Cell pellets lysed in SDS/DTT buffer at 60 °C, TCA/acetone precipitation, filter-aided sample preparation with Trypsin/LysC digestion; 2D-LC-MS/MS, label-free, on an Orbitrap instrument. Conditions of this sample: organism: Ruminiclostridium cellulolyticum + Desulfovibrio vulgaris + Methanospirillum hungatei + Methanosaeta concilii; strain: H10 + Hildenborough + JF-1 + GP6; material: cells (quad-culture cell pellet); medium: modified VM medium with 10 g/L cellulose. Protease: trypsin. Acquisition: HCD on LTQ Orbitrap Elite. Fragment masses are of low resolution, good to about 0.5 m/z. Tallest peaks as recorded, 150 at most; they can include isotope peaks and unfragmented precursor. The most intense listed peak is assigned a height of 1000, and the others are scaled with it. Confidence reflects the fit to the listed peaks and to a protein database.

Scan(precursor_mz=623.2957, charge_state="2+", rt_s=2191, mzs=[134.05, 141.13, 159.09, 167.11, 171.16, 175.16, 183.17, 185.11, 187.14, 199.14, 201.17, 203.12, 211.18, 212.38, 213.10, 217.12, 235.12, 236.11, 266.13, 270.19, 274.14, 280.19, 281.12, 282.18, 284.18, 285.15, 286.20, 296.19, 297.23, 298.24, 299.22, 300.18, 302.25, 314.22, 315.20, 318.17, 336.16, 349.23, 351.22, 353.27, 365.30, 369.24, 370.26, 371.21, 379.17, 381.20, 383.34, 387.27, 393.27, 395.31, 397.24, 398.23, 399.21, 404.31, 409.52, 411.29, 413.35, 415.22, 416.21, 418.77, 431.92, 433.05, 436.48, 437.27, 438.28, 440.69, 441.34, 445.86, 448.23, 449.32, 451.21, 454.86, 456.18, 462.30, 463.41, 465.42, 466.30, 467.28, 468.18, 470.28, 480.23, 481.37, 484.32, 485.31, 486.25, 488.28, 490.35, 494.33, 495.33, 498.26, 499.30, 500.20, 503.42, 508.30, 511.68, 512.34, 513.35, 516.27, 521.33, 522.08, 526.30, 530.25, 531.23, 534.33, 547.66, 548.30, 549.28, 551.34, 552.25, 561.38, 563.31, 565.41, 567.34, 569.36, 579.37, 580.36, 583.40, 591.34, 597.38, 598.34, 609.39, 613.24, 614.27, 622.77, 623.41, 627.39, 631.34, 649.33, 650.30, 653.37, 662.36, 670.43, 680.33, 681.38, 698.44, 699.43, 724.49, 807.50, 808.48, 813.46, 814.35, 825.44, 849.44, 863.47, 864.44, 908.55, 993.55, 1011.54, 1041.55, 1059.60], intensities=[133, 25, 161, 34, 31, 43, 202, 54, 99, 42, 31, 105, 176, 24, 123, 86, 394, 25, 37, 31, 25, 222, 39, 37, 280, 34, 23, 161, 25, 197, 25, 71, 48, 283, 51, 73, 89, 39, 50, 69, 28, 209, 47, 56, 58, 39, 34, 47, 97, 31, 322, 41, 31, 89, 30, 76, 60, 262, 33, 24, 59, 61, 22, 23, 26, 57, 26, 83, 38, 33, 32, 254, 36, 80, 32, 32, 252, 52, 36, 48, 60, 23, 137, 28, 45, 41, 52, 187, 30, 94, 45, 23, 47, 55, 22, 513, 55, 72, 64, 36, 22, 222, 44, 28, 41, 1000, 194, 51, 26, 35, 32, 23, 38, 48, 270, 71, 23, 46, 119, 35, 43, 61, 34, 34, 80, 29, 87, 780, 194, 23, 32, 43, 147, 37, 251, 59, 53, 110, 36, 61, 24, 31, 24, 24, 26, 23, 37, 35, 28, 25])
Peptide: DAPLSLTPDTTD
How sure: near certain
Also possible: nothing close
Modifications: none
Molecular formula: C52H84N12O23
Calculated monoisotopic mass: 1244.5772 Da
Error: -0.3 ppm
Intensity explained: 47%
Backbone bonds with an ion: 10 of 11
Source protein: cellulase (Ccel_0429, B8I5Z5)
Specificity: one end was not made by the enzyme
Labelled peaks: y5 at 548.30; y6 at 649.33; y2 at 235.12; b4 at 397.24; b3 at 284.18; b6-H2O at 579.37; b5-H2O at 466.30; b7 at 698.44; y5-H2O at 530.25; a4 at 369.24; y6 isotope at 650.30; y5 isotope at 549.28; a2 at 159.09; b7-H2O at 680.33; b5 at 484.32; y1 at 134.05; b6 at 597.38; b2 at 187.14; y3 at 336.16; y6-H2O at 631.34; y2-H2O at 217.12; y3-H2O at 318.17; b6-H2O isotope at 580.36; b7 isotope at 699.43; b5-H2O isotope at 467.28; y5-H2O isotope at 531.23; b4 isotope at 398.23; b3-H2O at 266.13; b10-H2O at 993.55; b7-H2O isotope at 681.38; b6 isotope at 598.34; b10 at 1011.54; y4 at 451.21; b5 isotope at 485.31; y10-H2O at 1041.55; y10 at 1059.60; y8 at 849.44